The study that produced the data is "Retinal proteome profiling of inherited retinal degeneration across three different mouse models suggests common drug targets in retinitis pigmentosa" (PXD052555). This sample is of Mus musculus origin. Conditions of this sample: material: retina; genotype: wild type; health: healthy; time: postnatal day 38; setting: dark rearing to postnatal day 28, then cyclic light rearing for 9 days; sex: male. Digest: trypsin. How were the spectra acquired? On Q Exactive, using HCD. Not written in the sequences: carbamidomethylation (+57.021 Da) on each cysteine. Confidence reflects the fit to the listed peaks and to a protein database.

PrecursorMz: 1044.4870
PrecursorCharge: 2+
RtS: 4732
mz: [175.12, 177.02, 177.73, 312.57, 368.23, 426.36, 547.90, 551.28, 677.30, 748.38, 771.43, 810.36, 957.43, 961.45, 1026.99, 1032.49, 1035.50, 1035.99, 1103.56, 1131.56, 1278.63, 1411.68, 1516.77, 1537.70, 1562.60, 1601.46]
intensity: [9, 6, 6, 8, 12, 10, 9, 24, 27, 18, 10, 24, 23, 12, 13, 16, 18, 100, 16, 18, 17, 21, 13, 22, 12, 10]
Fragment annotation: 551.28 y4, 810.36 y7, 957.43 y8, 1411.68 y13, 677.30 b5, 961.45 b8, 1032.49 b9, 1131.56 b10, 1278.63 b11, 1537.70 b14, 1103.56 a10, 1035.50 precursor-H2O++, 1035.99 precursor-NH3++
Possible peptides:
- QNRYDGQVAVFGSDFQEK, 0.90
Modifications: none
Backbone bonds with an ion: 6 of 17
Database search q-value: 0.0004
Source protein: Ubiquitin-like modifier-activating enzyme 1 (Uba1, Q02053)
Protein positions: 448-465
Protein's organism: Mus musculus